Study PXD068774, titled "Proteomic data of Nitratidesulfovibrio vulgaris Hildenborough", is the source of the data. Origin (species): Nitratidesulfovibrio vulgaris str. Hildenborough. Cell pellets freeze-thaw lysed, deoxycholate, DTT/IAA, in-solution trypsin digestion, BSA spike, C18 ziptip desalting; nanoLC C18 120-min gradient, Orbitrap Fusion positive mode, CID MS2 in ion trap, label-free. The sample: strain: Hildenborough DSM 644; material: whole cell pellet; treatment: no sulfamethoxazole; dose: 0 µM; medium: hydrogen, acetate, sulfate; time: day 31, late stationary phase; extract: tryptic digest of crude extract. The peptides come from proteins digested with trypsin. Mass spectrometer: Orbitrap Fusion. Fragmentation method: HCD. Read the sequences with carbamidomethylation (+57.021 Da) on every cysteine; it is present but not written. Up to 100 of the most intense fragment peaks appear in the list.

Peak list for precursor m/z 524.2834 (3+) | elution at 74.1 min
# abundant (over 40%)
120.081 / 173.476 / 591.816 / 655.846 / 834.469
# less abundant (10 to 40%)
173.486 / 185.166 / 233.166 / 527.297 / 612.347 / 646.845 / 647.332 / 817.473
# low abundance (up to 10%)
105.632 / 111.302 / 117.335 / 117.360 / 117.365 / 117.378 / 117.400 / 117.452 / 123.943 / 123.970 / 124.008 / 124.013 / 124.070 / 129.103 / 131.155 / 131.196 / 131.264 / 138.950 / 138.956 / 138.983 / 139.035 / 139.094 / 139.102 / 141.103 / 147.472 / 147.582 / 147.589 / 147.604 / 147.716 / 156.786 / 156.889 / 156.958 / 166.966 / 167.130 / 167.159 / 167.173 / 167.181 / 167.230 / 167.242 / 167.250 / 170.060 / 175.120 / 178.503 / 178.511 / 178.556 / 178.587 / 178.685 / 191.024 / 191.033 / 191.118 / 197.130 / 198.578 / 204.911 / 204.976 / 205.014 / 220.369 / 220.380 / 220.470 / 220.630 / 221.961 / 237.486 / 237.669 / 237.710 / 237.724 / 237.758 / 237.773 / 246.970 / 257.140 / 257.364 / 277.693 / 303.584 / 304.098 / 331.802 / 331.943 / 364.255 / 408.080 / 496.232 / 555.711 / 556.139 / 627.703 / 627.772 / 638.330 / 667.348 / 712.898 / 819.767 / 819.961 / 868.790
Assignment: FLQEGEVRPVGSPR
Confidence: 90%
Modified residues: none
Formula: C69H111N21O21
Precursor mass error: +1.3 ppm
Share of listed intensity explained: 30%
Backbone bonds with an ion: 5 of 13
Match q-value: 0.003
Source protein: Sigma-54 dependent transcriptional regulator/response regulator (DVU_0946, Q72DI3)
Location: 262-275
Protein's organism: Nitratidesulfovibrio vulgaris
Neutral mass: 1569.828 Da
Assigned peaks:
y12++: 655.85
y11++: 591.82
F immonium: 120.08
y12-NH3++: 647.33
y10++: 527.30
a2: 233.17
y12-H2O++: 646.85
y6: 612.35
y1: 175.12